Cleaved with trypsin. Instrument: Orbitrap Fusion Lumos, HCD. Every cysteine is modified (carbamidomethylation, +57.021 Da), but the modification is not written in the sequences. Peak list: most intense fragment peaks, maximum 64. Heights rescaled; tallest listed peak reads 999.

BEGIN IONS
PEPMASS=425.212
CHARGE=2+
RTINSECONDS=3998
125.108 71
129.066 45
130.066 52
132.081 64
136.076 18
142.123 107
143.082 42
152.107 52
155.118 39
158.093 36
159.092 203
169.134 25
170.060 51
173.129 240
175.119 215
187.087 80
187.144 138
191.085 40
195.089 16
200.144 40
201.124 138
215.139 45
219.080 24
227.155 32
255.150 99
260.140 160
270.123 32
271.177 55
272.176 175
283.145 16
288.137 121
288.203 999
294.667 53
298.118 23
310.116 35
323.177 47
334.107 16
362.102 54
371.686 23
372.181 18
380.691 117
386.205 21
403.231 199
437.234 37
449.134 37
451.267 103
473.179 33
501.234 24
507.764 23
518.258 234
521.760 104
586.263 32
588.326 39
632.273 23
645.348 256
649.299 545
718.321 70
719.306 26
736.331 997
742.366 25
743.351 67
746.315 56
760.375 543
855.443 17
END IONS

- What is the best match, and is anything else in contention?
  LSMDDLR 99%

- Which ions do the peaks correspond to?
  - y1-17, 158.093
- a2, 173.129
- y1, 175.119
- internal SM-28, 191.085
- b2, 201.124
- internal SM, 219.080
- y2-17, 271.177
- y2, 288.203
- internal SMD, 334.107
- internal MDD, 362.102
- y3-17, 386.205
- y3, 403.231
- internal SMDD, 449.134
- y4-17, 501.234
- y4, 518.258
- y5-17, 632.273
- y5, 649.299
- y6-18, 718.321
- y6-17, 719.306
- y6, 736.331

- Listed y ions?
  y1, y2, y3, y4, y5 and y6.

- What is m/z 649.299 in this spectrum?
  m/z 649.299 = y5; the last 5 residues (MDDLR), charge 1+.